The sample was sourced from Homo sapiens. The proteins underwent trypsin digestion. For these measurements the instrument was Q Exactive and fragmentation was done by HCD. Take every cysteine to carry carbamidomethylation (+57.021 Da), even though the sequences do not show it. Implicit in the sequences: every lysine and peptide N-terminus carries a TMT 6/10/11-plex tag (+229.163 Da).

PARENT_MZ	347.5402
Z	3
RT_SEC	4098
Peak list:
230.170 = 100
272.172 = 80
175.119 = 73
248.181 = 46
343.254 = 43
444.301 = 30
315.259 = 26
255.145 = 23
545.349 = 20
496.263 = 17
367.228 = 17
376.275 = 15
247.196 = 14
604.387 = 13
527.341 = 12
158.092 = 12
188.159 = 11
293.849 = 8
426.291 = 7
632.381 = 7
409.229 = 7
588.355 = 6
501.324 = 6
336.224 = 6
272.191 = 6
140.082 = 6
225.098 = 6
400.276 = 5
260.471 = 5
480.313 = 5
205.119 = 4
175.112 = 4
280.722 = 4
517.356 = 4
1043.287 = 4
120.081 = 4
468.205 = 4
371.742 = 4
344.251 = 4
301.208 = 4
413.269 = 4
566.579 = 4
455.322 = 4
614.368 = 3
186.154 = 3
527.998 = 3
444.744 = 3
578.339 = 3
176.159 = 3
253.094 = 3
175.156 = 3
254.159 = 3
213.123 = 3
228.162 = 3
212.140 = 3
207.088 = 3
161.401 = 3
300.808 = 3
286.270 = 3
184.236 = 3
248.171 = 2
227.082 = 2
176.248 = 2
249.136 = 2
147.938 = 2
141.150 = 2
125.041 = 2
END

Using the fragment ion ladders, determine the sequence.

With m/z 347.5402 and charge 3+, the precursor has a neutral mass of 1039.599 Da.

The y series is read from the C-terminus and starts from water plus a proton (19.018):
y1 175.119: +156.101 = R
y2 272.172: +97.053 = P
y3 409.229: +137.057 = H
y4 496.263: +87.034 = S
The whole peptide (MH+) lies 544.34 above the last y ion, matching residues not identified by this step

For the b series, read from the N-terminus and start from a proton (1.007):
b1 343.254: +342.247 = L/I with the terminal +229.16
b2 444.301: +101.047 = T
b3 545.349: +101.048 = T
b4 632.381: +87.032 = S
Step from the final b ion to the whole peptide (MH+ - H2O): 390.21 = residues not identified by this step

The peptide comes out as ITTSHPR, calculated mass 1039.598 Da. The masses do not tell L from I, so that choice is not read from the ladders.

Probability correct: 99%
Peak assignments: y1-NH3 (158.092), y1 (175.119), y3^2 (205.119), int SH-H2O (207.088), int SH (225.098), tag ion (230.170), y2-H2O (254.159), y2-NH3 (255.145), y2 (272.172), a1 (315.259), b1 (343.254), y3 (409.229), b2-H2O (426.291), b2 (444.301), y4 (496.263), a3 (517.356), b3-H2O (527.341), b3 (545.349), a4 (604.387), b4-H2O (614.368), b4 (632.381)